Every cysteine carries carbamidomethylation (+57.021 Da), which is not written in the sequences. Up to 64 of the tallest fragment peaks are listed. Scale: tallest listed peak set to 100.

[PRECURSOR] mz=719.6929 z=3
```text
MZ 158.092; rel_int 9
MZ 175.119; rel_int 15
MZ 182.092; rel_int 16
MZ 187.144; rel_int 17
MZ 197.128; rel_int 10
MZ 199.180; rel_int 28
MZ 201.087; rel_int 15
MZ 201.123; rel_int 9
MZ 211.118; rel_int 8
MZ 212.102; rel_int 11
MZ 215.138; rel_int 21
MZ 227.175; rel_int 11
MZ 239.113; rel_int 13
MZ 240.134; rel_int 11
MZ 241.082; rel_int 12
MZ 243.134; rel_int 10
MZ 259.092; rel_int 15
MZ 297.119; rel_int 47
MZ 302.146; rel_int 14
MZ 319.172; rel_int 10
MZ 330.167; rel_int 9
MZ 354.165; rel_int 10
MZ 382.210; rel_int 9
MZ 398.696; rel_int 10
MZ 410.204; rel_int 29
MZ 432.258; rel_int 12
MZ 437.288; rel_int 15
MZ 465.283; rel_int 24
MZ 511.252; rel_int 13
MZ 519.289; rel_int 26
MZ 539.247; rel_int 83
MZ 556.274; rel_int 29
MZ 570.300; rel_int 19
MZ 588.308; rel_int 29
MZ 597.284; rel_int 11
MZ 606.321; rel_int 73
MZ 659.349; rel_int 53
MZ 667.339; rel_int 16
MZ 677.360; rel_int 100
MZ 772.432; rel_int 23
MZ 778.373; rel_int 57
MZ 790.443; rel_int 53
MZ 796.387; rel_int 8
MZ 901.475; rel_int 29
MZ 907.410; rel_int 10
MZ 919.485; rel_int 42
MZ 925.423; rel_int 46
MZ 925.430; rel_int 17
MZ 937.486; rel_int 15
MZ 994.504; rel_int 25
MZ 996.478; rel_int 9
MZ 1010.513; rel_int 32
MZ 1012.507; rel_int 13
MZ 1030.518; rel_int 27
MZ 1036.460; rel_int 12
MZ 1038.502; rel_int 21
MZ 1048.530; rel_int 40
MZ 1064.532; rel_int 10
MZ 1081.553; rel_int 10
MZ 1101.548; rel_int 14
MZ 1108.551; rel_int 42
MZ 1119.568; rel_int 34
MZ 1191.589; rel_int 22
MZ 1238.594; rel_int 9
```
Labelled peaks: 175.119 is y1 | 319.172 is y3 | 432.258 is y4 | 519.289 is y5 | 606.321 is y6 | 677.360 is y7 | 790.443 is y8 | 919.485 is y9 | 1048.530 is y10 | 1119.568 is y11 | 796.387 is b7 | 398.696 is b7++ | 925.423 is b8 | 1038.502 is b9 | 1238.594 is b11 | 158.092 is y1-NH3 | 302.146 is y3-NH3 | 588.308 is y6-H2O | 659.349 is y7-H2O | 772.432 is y8-H2O | 901.475 is y9-H2O | 1030.518 is y10-H2O | 1101.548 is y11-H2O | 182.092 is b2-H2O | 297.119 is b3-H2O | 410.204 is b4-H2O | 539.247 is b5-H2O | 667.339 is b6-H2O | 778.373 is b7-H2O | 907.410 is b8-H2O | 511.252 is b9-NH3++ | 1010.513 is a9 | 201.087 is int AE | 201.123 is int SL | 215.138 is int LE-CO | 240.134 is int KE(-18.01) | 241.082 is int E(-18.01)E | 243.134 is int LE | 259.092 is int EE | 354.165 is int E(-18.01)EL
What it could be:
  QADLEKE(-18.01)ELAEELASSLSGR (prob. 30%)
  QAD(-18.01)LEKEELAEELASSLSGR (prob. 30%)
  QADLE(-18.01)KEELAEELASSLSGR (prob. 20%)
Positional isomers that this scan does not fully resolve.
Precursor neutral mass: 2156.057 Da

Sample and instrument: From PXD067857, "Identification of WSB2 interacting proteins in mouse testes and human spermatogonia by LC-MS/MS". Species in the dataset: Homo sapiens and Mus musculus. Conditions of this sample: material: testis lysate; treatment: anti-WSB2 pull-down. enzyme=trypsin. Data acquired on Orbitrap Fusion Lumos. Processing: isotope clusters collapsed and converted to charge 1; other peaks left as measured.